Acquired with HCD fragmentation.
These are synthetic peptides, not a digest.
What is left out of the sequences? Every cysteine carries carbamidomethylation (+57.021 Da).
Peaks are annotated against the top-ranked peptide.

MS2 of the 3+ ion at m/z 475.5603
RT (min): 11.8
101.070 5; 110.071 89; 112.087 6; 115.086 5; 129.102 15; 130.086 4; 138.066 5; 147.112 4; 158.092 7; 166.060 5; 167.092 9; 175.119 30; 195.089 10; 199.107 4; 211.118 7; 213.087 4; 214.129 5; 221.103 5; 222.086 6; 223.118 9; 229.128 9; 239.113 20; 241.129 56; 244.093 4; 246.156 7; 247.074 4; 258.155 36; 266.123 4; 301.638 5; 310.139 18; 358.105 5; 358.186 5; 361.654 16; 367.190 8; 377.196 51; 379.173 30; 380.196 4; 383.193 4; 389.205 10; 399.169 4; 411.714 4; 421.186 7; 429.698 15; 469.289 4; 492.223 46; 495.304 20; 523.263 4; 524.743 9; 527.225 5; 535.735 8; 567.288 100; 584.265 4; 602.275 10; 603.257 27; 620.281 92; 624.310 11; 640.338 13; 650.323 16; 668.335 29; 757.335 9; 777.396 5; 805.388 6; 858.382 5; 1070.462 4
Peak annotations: 175.12 = y1; 246.16 = y2; 377.20 = y3; 492.22 = y4; 620.28 = y5; 757.34 = y6; 379.17 = y6 2+; 858.38 = y7; 429.70 = y7 2+; 1070.46 = y9; 535.74 = y9 2+; 584.27 = y10 2+; 258.16 = b2; 567.29 = b5; 668.34 = b6; 805.39 = b7; 524.74 = b9 2+; 158.09 = y1-NH3; 229.13 = y2-NH3; 602.28 = y5-H2O; 603.26 = y5-NH3; 301.64 = y5-H2O 2+; 421.19 = y7-NH3 2+; 527.23 = y9-NH3 2+; 241.13 = b2-NH3; 650.32 = b6-H2O; 640.34 = a6; 777.40 = a7; 211.12 = internal-TH-CO; 213.09 = internal-PD; 221.10 = internal-TH-H2O; 239.11 = internal-TH; 244.09 = internal-QD; 247.07 = internal-DM; 266.12 = internal-HQ; 310.14 = internal-PPD; 101.07 = imm Q; 110.07 = imm H; 112.09 = imm R-NH3
Peptide: TRPPDTHQDMAR (99%)
Modified residues: none
Chemical formula: C57H93N21O20S
Precursor error: -2.5 ppm
Matched intensity: 82%